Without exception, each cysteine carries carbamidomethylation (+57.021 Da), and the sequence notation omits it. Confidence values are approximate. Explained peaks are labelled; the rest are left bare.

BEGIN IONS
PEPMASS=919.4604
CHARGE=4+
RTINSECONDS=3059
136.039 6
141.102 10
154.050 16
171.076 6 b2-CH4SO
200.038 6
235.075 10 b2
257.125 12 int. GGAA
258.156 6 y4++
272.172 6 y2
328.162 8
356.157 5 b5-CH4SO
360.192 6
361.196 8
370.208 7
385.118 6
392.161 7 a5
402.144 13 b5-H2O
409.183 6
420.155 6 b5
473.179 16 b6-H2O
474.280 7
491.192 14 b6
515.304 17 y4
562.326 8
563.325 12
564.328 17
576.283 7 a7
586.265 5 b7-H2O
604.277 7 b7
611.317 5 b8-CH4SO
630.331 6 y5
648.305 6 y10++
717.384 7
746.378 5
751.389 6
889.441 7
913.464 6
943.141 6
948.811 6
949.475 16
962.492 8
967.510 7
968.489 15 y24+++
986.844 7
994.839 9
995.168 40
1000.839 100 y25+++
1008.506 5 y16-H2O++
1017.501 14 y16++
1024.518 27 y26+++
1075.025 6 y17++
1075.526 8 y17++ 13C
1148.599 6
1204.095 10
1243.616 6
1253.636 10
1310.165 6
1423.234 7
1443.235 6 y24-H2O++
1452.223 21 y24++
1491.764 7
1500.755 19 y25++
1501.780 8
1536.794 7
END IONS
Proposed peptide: SM[Oxidation]GGAAIAPPTSLVEKDKELPRDFPYEEDSRPR (confidence 90%)
Monoisotopic mass: 3673.8046 Da
Organism: Homo sapiens
Order taken from the database: S1-M2, G3-A5, P10-K16, K18-D23, F24-E28, S30-R31, P32-R33

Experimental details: The sample was prepared from Homo sapiens. Sample details: clinical group: histologically normal; time: fetal; material: ovary; extract: basic reversed-phase peptide fractionation; method: basic reversed-phase fractionation, LTQ Orbitrap Elite; fraction: 08. Enzyme: trypsin. For these spectra the fragmentation method was HCD.